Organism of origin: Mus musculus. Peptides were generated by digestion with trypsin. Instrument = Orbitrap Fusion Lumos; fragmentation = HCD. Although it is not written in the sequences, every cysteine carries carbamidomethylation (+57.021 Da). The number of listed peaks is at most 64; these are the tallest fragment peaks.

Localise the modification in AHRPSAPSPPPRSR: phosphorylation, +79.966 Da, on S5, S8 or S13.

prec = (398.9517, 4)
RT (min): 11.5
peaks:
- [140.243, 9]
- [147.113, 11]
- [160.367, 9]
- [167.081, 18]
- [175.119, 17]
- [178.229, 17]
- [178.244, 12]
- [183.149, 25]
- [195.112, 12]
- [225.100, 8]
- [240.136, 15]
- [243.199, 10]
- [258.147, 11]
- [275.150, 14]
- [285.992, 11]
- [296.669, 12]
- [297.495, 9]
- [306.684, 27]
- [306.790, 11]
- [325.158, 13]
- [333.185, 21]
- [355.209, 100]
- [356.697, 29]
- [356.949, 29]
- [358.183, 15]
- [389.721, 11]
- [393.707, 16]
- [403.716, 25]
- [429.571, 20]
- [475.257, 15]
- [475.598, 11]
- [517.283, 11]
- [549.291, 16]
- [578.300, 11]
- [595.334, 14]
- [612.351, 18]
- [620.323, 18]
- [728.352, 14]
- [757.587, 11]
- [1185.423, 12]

Checked against b5^2 at 275.150, b5 at 549.291 and b6 at 620.323: S8 fits, no fit for S5. S8 accounts for y5^2 at 306.684, y6^2 at 355.209 and y5 at 612.351, which S13 cannot do. The modification is placed on S8, which gives AHRPSAPS(ph)PPPRSR.

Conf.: 99%
Explained peaks: 175.119 [y1], 275.150 [b5^2], 306.684 [y5^2], 325.158 [y8^3], 355.209 [y6^2], 389.721 [y7-98^2], 393.707 [b8-98^2], 517.283 [y10-98^2], 549.291 [b5], 595.334 [y5-17], 612.351 [y5], 620.323 [b6]